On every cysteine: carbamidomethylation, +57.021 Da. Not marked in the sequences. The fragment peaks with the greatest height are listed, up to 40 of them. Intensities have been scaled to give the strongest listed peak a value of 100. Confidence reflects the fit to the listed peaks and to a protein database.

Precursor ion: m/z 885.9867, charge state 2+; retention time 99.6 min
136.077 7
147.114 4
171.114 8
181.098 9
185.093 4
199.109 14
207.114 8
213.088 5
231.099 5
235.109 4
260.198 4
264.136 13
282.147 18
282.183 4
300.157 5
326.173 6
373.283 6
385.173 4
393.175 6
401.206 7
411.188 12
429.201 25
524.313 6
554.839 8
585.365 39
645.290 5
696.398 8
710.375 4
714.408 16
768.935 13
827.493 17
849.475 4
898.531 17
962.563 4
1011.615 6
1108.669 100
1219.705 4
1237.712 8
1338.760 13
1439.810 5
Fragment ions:
mz,ion
136.077,immonium Y
147.114,y1
171.114,internal-PT-CO
181.098,internal-PT-H2O
185.093,internal-PD-CO
199.109,internal-PT
207.114,a2
213.088,internal-PD
231.099,internal-TE
235.109,b2
260.198,y2
282.147,internal-PTT-H2O
282.183,internal-PLA
300.157,internal-PTT
326.173,internal-PDL
373.283,y3
429.201,internal-PTTE
524.313,internal-PLAIE
554.839,y10 2+
585.365,y5
645.290,b6-H2O
696.398,y6-H2O
714.408,y6
768.935,y14 2+
827.493,y7
898.531,y8
1011.615,y9
1108.669,y10
1219.705,y11-H2O
1237.712,y11
1338.760,y12
1439.810,y13
Match: YAPTTEPLAIEPDLLK (99%)
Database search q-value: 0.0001
From protein: Glutathione peroxidase (IscW_ISCW022517, B7QG63)
Residues whose order the peaks leave open: Y1-A2, P12-D13

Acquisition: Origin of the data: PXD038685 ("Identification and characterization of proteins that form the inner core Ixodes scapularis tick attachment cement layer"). The study's record names Ixodes scapularis and Oryctolagus cuniculus. Sample conditions: extract: urea protein extract, trypsin digest. The protein sample was treated with trypsin for digestion. The mass spectrometer was Q Exactive HF.